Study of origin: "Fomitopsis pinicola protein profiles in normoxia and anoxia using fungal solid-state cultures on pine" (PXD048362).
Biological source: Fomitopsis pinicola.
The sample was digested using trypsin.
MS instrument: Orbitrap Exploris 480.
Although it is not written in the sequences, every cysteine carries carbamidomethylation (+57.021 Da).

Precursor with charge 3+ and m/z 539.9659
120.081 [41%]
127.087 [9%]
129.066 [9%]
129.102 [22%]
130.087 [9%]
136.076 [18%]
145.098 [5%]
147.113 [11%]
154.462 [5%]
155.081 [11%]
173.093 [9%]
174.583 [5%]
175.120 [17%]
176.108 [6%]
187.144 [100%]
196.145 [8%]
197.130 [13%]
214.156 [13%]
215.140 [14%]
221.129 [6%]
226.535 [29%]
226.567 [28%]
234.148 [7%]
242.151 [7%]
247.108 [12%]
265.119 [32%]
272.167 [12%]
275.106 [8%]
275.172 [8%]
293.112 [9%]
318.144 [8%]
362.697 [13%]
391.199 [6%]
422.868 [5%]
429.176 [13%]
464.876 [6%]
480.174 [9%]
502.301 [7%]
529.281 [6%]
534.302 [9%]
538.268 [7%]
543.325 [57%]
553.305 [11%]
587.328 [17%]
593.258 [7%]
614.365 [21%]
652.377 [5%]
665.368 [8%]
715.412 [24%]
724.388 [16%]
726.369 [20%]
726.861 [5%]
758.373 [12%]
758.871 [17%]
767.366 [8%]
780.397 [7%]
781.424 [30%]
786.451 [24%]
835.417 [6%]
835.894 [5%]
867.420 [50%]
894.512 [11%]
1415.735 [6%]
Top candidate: RLPGEVEIHQNGLR [90%]
Chemical formula: C69H116N24O21
Theoretical neutral mass: 1616.8747 Da
Precursor mass error: +0.7 ppm
Backbone bonds with an ion: 6 of 13
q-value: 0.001
Measured neutral mass: 1616.876 Da
Interpreted peaks: [(127.087, "b2-NH3++"), (175.120, "y1+"), (362.697, "y6++"), (553.305, "b5+"), (587.328, "y5+"), (652.377, "b6+"), (724.388, "y6+"), (781.424, "b7+"), (894.512, "b8+")]
Probably mixed in: EYATAPLGTR [z=2] - b2+ 293.112, y5+ 543.325, y6+ 614.365, y7+ 715.412, y8+ 786.451